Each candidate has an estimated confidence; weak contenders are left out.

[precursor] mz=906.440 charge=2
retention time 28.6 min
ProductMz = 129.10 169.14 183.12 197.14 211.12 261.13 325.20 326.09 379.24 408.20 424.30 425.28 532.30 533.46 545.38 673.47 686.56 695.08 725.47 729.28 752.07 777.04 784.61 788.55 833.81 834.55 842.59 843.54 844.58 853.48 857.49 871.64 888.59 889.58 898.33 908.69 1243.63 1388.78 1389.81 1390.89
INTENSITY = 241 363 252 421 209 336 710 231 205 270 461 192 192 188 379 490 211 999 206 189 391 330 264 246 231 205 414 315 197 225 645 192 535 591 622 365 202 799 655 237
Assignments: y2 +NK = 261.13, y3 +F = 408.20, y4 +H = 545.38, y5 +K = 673.47, y6 +D = 788.55, y11 = 1388.78, y11++ = 695.08, y12++ +N = 752.07, b2 +VP = 197.14, b4 +LN = 424.30, b14++ = 833.81, y1-H2O = 129.10, a2 = 169.14, parent-NH3++ = 898.33, y11 13C = 1389.81
Peptide candidates: {"VPLNPQMDEDKHFNK": "very strong, 99%"}
Modifications: none
Elemental formula: C79H122N22O25S
Theoretical neutral mass: 1810.8672 Da
Explained intensity: 48%
Bonds covered: 9 of 14
From protein: Uncharacterized protein (TGME49_223040, S8FBB2)
Protein positions: 28-42
Species: Toxoplasma gondii
Order taken from the database: V1-P2, P5-E9

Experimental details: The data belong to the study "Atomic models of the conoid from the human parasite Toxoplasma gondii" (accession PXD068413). Species of origin: Toxoplasma gondii. Proteins were digested with trypsin. The peptides were measured on Orbitrap Eclipse. Fragment masses are of low resolution, good to about 0.5 m/z.